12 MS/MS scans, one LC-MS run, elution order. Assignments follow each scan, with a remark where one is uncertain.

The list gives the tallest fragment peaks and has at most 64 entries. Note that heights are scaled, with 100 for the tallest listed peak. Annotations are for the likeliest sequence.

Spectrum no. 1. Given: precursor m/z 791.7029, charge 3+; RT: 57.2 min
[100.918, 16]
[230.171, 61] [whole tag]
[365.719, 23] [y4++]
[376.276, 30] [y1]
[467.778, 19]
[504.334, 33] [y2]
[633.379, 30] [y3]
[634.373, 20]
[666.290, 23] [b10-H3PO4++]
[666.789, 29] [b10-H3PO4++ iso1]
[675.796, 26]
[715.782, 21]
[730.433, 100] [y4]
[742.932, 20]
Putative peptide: (+229.16)-SRSS(+79.97)NNDDEDLTPEQK(+229.16) (0.30); (+229.16)-SRS(+79.97)SNNDDEDLTPEQK(+229.16) (0.30); (+229.16)-S(+79.97)RSSNNDDEDLTPEQK(+229.16) (0.25); (+229.16)-SRSSNNDDEDLT(+79.97)PEQK(+229.16) (0.05)
The fragments leave the site open.
Source protein: Transcription factor 4 (Tcf4, Q60722)

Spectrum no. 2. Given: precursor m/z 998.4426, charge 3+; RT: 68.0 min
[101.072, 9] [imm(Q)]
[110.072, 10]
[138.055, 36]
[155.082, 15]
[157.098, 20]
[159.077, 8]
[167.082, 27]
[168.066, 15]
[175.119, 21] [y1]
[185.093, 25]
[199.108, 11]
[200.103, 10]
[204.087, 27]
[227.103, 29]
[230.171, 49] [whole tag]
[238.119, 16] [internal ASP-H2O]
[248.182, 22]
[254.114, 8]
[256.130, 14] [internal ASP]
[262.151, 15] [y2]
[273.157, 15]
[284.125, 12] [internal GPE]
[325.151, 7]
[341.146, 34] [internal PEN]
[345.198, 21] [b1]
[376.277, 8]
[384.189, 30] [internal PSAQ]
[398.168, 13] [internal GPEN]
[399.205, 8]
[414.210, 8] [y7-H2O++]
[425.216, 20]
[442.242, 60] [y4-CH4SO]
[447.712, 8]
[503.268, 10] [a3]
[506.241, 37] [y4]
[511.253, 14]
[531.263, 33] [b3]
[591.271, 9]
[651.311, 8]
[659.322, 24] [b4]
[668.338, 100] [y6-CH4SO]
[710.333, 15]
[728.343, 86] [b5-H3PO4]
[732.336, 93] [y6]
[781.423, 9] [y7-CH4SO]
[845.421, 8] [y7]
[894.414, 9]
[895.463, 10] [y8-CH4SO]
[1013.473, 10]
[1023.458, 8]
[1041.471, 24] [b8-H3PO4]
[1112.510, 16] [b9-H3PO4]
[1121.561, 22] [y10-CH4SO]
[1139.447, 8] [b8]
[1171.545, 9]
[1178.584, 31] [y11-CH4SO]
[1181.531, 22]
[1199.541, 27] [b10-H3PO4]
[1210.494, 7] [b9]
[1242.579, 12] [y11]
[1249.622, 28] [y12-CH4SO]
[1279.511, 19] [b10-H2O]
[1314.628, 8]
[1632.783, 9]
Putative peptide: (+229.16)-DGEQS(+79.97)PSEASPSAQAGPENIPEPM(+15.99)SR (0.98)
Modified residues: a TMT 6/10/11-plex tag on the N-terminus, phosphorylation on S5 and oxidation on M24
Chemical formula: C116[13C]4H191N33[15N]O51PS
Theoretical neutral mass: 2992.2960 Da
Source protein: Trafficking protein particle complex subunit 12 (Trappc12, Q8K2L8)

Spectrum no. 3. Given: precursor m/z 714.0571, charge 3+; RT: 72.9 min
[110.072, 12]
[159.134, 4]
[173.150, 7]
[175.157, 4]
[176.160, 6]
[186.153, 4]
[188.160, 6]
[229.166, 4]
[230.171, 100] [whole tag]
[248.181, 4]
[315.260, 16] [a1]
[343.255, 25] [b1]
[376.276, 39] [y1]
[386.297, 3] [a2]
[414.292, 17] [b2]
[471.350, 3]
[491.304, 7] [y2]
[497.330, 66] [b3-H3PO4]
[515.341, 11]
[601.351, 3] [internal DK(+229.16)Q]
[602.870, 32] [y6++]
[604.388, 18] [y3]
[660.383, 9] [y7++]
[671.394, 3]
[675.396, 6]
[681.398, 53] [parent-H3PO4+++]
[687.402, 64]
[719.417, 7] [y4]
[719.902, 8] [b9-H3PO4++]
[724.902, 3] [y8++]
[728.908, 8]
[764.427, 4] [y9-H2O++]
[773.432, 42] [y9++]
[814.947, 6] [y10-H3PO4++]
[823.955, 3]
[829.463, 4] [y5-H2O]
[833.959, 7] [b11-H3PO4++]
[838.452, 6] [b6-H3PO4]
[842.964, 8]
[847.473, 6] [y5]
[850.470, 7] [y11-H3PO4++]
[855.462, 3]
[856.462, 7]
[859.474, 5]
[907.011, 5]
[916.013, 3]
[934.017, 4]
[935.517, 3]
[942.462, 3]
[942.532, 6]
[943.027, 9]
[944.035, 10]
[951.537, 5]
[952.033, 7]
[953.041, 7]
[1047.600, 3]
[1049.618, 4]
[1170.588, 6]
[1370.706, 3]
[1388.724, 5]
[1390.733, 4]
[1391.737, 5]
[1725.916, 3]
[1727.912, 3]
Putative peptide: (+229.16)-LAT(+79.97)PEDK(+229.16)QDIDK(+229.16) (0.99)
Modified residues: a TMT 6/10/11-plex tag on the N-terminus, phosphorylation on T3, a TMT 6/10/11-plex tag on K7 and a TMT 6/10/11-plex tag on K12
Chemical formula: C82[13C]12H158N18[15N]3O32P
Theoretical neutral mass: 2139.1433 Da
Source protein: Septin-5 (Septin5, Q9Z2Q6)

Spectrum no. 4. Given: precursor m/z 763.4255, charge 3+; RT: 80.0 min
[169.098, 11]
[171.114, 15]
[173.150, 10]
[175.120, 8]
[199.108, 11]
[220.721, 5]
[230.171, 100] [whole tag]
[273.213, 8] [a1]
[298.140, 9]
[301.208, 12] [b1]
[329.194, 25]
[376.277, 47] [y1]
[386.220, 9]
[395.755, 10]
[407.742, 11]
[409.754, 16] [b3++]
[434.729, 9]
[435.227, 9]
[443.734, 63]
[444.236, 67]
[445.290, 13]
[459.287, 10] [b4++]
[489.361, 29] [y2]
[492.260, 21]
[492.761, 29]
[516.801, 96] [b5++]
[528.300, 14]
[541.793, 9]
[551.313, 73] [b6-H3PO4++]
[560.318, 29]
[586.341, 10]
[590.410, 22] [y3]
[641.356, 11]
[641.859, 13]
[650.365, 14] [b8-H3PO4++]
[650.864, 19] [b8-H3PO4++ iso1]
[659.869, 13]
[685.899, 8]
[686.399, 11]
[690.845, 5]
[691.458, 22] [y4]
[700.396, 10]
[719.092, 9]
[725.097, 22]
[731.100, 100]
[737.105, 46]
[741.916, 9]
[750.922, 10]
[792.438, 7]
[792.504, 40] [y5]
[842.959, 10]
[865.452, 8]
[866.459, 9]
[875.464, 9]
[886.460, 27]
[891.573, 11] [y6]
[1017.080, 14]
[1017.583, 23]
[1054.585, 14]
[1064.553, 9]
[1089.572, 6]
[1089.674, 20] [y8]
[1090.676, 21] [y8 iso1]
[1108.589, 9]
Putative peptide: (+229.16)-AC(+57.02)K(+229.16)VDS(+79.97)PTVTTTLK(+229.16) (0.98)
Modified residues: a TMT 6/10/11-plex tag on the N-terminus, carbamidomethylation on C2, a TMT 6/10/11-plex tag on K3, phosphorylation on S6 and a TMT 6/10/11-plex tag on K14
Chemical formula: C88[13C]12H174N20[15N]3O32PS
Theoretical neutral mass: 2287.2467 Da
Source protein: Kinesin light chain 1 (Klc1, O88447)

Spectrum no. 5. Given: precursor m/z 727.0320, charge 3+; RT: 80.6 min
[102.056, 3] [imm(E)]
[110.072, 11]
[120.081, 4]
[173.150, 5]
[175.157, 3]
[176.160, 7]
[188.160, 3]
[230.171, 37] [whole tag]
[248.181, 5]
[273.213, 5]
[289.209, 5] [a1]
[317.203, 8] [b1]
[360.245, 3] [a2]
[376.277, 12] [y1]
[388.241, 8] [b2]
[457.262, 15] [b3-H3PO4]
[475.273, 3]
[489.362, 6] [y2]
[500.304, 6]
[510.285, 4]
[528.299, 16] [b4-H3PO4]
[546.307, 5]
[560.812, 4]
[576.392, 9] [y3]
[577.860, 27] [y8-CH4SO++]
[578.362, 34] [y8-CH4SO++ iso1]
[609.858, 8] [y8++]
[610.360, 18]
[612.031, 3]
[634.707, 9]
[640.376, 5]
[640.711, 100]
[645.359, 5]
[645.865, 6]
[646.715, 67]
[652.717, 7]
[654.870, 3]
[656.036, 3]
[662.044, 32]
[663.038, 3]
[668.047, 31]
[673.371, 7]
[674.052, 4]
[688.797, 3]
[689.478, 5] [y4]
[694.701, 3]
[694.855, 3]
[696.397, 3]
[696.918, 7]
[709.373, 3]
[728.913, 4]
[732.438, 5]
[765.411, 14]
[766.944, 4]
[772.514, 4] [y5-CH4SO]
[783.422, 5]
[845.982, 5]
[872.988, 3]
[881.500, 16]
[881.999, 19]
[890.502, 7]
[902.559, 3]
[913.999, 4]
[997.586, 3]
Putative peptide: (+229.16)-SAS(+79.97)APAS(+79.97)PREM(+15.99)ISLK(+229.16) (0.90)
Modified residues: a TMT 6/10/11-plex tag on the N-terminus, phosphorylation on S3, phosphorylation on S7, oxidation on M11 and a TMT 6/10/11-plex tag on K15
Chemical formula: C81[13C]8H155N21[15N]2O33P2S
Theoretical neutral mass: 2178.0563 Da
Source protein: Catenin delta-2 (Ctnnd2, O35927)

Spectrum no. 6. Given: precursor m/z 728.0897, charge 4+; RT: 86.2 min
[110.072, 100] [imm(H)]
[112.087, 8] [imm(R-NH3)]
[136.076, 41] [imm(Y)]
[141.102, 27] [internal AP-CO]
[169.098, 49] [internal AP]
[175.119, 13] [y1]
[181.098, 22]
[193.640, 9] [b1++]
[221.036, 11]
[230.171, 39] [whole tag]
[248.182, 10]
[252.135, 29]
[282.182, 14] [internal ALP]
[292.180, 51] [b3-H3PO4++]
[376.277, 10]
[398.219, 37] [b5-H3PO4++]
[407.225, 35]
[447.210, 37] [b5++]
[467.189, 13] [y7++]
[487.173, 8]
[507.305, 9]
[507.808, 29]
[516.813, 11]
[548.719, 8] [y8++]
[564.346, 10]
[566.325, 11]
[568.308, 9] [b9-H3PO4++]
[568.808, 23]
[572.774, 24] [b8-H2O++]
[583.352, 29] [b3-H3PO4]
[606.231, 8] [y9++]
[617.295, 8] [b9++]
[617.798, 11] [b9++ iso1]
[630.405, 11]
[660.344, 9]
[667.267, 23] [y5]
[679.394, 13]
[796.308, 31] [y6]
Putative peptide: (+229.16)-RQS(+79.97)PDAPTALPALADYHEC(+57.02)TAC(+57.02)R (0.90)
Modified residues: a TMT 6/10/11-plex tag on the N-terminus, phosphorylation on S3, carbamidomethylation on C19 and carbamidomethylation on C22
Chemical formula: C116[13C]4H191N35[15N]O42PS2
Theoretical neutral mass: 2908.3200 Da
Source protein: Zinc finger protein ZFPM1 (Zfpm1, O35615)

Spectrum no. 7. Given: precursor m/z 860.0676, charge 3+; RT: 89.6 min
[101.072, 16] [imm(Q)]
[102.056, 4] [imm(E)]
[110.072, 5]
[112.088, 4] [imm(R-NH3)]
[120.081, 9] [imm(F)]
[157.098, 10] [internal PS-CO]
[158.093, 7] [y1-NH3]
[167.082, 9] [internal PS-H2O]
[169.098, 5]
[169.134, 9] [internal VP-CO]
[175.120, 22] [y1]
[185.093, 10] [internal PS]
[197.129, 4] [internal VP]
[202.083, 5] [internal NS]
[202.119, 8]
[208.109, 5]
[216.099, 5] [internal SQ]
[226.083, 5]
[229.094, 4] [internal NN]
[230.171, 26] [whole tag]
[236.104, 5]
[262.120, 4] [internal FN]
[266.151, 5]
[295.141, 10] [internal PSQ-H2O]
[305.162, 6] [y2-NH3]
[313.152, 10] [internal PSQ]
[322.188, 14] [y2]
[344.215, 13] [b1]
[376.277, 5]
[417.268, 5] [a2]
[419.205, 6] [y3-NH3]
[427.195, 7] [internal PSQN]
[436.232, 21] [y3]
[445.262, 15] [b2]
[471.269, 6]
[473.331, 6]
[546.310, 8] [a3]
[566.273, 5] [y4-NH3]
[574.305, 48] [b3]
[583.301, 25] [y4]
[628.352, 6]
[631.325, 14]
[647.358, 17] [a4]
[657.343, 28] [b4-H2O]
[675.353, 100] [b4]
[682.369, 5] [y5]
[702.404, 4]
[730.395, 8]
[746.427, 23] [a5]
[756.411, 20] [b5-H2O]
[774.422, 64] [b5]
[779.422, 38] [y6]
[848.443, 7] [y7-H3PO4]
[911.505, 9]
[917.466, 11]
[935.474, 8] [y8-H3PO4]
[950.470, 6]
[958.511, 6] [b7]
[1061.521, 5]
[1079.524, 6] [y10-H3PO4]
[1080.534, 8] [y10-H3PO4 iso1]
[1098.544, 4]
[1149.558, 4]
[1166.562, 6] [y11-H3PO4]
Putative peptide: (+229.16)-NTETVPSQNNSGSSS(+79.97)PVFNFR (0.95)
Modified residues: a TMT 6/10/11-plex tag on the N-terminus and phosphorylation on S15
Chemical formula: C103[13C]4H166N30[15N]O41P
Theoretical neutral mass: 2577.1700 Da
Source protein: Calmodulin-regulated spectrin-associated protein 3 (Camsap3, Q80VC9)

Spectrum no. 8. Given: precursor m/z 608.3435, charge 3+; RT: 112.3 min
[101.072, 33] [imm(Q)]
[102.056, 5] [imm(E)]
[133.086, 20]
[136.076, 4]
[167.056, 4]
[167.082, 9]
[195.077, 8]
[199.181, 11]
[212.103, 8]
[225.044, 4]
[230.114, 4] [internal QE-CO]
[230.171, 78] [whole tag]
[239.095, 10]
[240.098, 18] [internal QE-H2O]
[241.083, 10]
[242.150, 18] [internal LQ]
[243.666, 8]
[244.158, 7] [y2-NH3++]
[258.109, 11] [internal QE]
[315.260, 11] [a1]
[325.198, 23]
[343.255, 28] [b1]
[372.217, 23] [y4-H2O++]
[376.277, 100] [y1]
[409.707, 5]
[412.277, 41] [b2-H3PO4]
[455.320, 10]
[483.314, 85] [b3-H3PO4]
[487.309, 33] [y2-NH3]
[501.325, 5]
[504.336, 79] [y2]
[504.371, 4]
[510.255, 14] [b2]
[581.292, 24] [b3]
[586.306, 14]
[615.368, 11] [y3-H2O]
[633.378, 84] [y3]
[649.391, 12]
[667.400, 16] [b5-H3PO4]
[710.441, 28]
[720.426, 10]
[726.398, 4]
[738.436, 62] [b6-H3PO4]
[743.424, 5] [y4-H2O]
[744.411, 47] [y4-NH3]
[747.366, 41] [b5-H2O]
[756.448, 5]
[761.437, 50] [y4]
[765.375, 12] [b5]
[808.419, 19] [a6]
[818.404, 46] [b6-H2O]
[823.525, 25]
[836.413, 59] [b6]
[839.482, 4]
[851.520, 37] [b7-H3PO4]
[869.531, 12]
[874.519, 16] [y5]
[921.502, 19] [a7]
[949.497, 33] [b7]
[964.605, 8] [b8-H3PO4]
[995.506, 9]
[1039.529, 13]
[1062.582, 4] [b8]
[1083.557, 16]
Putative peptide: (+229.16)-LS(+79.97)APSALLQEQK(+229.16) (0.99)
Modified residues: a TMT 6/10/11-plex tag on the N-terminus, phosphorylation on S2 and a TMT 6/10/11-plex tag on K12
Chemical formula: C72[13C]8H138N17[15N]2O26P
Theoretical neutral mass: 1822.0007 Da
Source protein: Sorbin and SH3 domain-containing protein 1 (Sorbs1, Q62417)

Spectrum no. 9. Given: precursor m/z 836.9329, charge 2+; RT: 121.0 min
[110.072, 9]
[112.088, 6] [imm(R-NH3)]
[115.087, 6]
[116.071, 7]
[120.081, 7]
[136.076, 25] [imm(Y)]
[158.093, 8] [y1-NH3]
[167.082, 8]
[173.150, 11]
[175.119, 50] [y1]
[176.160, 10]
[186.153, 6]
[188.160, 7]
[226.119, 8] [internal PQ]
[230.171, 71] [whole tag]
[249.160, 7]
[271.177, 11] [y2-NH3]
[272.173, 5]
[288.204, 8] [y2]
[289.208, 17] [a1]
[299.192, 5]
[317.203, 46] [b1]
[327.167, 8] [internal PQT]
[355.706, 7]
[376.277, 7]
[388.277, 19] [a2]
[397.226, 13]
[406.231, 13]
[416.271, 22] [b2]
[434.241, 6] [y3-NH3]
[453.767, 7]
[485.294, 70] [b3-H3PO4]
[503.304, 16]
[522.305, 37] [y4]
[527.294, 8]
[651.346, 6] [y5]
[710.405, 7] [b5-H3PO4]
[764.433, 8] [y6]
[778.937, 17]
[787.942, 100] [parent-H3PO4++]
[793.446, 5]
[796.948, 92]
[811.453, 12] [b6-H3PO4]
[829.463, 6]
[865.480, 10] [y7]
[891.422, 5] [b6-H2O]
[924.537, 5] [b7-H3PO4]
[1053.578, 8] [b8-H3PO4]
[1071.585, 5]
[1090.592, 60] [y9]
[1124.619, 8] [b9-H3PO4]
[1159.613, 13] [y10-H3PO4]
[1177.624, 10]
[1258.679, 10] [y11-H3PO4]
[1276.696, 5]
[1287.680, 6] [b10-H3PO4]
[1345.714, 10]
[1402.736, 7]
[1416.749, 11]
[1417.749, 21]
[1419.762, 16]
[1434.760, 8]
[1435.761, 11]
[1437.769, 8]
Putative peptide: (+229.16)-SVS(+79.97)PQTLEAYIR (0.99)
Modified residues: a TMT 6/10/11-plex tag on the N-terminus and phosphorylation on S3
Chemical formula: C68[13C]4H119N17[15N]O25P
Theoretical neutral mass: 1671.8436 Da
Source protein: Spastin (Spast, Q9QYY8)

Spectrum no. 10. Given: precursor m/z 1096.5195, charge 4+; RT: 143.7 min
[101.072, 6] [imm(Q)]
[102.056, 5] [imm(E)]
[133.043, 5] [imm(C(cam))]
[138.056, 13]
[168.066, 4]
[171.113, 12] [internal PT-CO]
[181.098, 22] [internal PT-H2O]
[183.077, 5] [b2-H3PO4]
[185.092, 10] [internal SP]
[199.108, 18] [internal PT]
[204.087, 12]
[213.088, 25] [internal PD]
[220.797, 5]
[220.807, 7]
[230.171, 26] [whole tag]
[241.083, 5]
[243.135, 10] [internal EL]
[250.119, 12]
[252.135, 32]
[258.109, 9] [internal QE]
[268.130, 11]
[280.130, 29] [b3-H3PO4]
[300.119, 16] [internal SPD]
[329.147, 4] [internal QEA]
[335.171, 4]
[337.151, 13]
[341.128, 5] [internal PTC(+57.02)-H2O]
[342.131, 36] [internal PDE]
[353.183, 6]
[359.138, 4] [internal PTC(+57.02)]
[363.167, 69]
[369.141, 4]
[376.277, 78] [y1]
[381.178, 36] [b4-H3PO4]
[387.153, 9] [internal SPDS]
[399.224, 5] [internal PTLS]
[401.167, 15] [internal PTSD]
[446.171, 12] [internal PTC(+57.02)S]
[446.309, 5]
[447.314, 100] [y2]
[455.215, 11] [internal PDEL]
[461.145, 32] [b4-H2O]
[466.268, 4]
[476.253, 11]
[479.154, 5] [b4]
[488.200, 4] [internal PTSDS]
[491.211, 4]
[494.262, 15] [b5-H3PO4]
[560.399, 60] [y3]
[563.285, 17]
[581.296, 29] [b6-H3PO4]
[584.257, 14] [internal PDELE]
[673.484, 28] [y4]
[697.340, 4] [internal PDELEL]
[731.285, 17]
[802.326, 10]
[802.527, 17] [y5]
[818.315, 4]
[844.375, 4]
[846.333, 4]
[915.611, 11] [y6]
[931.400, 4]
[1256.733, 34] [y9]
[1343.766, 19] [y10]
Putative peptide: (+42.01)-AS(+79.97)PTLSPDSSSQEALSAPTC(+57.02)SPTSDSENLSPDELELLAK(+229.16) (0.90)
Modified residues: acetylation on the N-terminus, phosphorylation on S2, carbamidomethylation on C20 and a TMT 6/10/11-plex tag on K39
Chemical formula: C177[13C]4H294N44[15N]O76PS
Theoretical neutral mass: 4382.0087 Da
Source protein: Ecotropic viral integration site 5 like (Evi5l, H3BKQ3)

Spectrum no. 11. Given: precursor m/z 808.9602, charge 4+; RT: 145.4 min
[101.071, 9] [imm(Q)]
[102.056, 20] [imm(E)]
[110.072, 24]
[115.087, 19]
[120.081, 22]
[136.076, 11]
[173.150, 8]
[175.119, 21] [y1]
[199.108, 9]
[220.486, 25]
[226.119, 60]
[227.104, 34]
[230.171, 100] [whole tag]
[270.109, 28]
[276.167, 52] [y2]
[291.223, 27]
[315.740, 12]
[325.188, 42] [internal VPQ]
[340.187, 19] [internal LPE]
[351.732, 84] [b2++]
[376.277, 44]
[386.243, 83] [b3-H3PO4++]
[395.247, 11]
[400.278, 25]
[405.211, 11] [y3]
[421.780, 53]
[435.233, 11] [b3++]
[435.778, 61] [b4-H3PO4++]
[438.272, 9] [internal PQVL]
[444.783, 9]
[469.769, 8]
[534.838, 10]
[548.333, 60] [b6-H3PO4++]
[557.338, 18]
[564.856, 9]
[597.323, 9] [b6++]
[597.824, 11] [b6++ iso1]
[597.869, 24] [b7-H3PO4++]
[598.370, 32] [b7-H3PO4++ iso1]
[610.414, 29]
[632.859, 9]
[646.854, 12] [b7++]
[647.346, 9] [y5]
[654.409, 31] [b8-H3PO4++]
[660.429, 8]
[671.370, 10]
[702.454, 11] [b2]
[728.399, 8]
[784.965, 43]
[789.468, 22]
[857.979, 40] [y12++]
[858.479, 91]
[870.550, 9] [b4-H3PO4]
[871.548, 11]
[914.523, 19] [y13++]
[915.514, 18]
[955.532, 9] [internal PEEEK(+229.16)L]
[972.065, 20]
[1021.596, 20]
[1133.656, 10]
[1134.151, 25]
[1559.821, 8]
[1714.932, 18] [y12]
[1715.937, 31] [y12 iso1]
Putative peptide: (+229.16)-K(+229.16)DS(+79.97)VPQVLLPEEEK(+229.16)LIIEETR (0.99)
Modified residues: a TMT 6/10/11-plex tag on the N-terminus, a TMT 6/10/11-plex tag on K1, phosphorylation on S3 and a TMT 6/10/11-plex tag on K14
Chemical formula: C133[13C]12H246N30[15N]3O46P
Theoretical neutral mass: 3231.7976 Da
Source protein: Rho guanine nucleotide exchange factor 6 (Arhgef6, Q8K4I3)

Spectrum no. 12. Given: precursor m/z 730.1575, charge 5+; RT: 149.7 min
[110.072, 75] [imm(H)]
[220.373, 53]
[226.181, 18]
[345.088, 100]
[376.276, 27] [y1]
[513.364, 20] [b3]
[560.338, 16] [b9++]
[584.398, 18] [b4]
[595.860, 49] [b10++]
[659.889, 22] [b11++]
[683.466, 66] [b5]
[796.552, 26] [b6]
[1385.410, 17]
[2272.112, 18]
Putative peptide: (+229.16)-LGLAVIHGEAQC(+57.02)TELDM(+15.99)DDGRHS(+79.97)PPM(+15.99)VK(+229.16) (0.80); (+229.16)-LGLAVIHGEAQC(+57.02)T(+79.97)ELDM(+15.99)DDGRHSPPM(+15.99)VK(+229.16) (0.10)
The fragments leave the site open.
Source protein: Phosphoribosyl pyrophosphate synthase-associated protein 1 (Prpsap1, Q9D0M1)

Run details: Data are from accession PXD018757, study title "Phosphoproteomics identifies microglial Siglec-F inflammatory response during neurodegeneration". Sampled organism(s): Mus musculus. The sample: method: TMT labelled, phosphopeptide enrichment, LC-MS/MS. Cleavage enzyme: trypsin. Peptide fragmentation: HCD.